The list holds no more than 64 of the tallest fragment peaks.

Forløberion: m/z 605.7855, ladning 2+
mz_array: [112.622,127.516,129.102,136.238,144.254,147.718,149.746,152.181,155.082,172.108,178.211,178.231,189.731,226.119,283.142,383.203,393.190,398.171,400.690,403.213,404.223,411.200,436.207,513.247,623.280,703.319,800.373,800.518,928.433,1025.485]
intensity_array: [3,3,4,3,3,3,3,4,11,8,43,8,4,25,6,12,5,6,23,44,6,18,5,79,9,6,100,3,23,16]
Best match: GGAPGAPQGDPMR, probability 99%
PTMs: none | Chemical formula: C49H79N17O17S | Precursor error: +0.3 ppm | Protein: E3 ubiquitin-protein ligase RNF26 (RNF26, Q9BY78) | Species: Homo sapiens | Order taken from the database: G1-A3, Q8-D10, P11-R13
What each peak is: 155.082 -> int. PG, 226.119 -> int. PQ, 283.142 -> b4, 383.203 -> a6, 393.190 -> b6-H2O, 400.690 -> y7²⁺, 403.213 -> y3, 411.200 -> b6, 436.207 -> y8²⁺, 513.247 -> y10²⁺, 703.319 -> y6, 800.373 -> y7, 928.433 -> y9, 1025.485 -> y10

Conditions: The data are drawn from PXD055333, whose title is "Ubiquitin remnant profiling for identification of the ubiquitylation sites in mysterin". organism=Homo sapiens. Sample details: strain: HEK293T; material: cells; extract: K-ε-GG ubiquitin remnant peptide enrichment. Protease for the digest: trypsin. Peptides were fragmented with HCD and the spectra were recorded on Orbitrap Fusion Lumos.